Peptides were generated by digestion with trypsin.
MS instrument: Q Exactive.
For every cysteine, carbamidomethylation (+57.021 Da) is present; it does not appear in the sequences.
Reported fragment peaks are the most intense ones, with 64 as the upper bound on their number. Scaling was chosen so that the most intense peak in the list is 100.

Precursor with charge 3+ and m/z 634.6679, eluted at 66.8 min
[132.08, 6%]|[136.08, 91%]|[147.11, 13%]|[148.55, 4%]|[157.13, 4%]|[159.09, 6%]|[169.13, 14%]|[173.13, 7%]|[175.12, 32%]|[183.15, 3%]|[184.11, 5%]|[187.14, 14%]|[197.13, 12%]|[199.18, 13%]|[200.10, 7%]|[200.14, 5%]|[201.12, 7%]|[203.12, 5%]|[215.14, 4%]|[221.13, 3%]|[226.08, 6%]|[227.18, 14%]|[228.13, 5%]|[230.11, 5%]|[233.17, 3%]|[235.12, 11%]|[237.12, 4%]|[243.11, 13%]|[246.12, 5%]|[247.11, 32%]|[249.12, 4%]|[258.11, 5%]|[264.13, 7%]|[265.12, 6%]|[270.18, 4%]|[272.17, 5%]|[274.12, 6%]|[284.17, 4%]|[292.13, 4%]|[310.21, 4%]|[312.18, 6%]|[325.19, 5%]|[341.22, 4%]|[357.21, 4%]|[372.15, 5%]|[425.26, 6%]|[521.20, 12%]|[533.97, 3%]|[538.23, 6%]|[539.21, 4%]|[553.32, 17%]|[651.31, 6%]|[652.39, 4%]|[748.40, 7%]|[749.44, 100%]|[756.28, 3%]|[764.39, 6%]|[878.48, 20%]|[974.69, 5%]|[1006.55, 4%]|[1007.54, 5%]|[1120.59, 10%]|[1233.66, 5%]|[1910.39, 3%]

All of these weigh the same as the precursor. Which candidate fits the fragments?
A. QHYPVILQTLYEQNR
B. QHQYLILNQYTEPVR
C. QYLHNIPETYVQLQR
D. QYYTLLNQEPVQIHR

D; QYYTLLNQEPVQIHR.

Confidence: 99%
Fragment ions: 749.44 is y6, 136.08 is imm(Y), 247.11 is int YT-18, 175.12 is y1, 878.48 is y7, 553.32 is y4, 169.13 is int PV-28, 187.14 is int TL-28, 227.18 is int LL, 199.18 is int LL-28, 243.11 is int NQ, 197.13 is int PV, 1120.59 is y9, 264.13 is a2, 425.26 is y3, 651.31 is b5-18, 265.12 is int YT, 538.23 is b4-18, 312.18 is y2, 274.12 is b2-18, 764.39 is b6-18, 372.15 is int NQE, 258.11 is int QE, 325.19 is int PVQ, 230.11 is int QE-28, 1007.54 is y8 isotope, 200.14 is int LN-28, 228.13 is int LN, 1233.66 is y10, 215.14 is int TL, 652.39 is y5, 341.22 is int LLN, 1006.55 is y8, 237.12 is int YT-28, 539.21 is b4-17, 292.13 is b2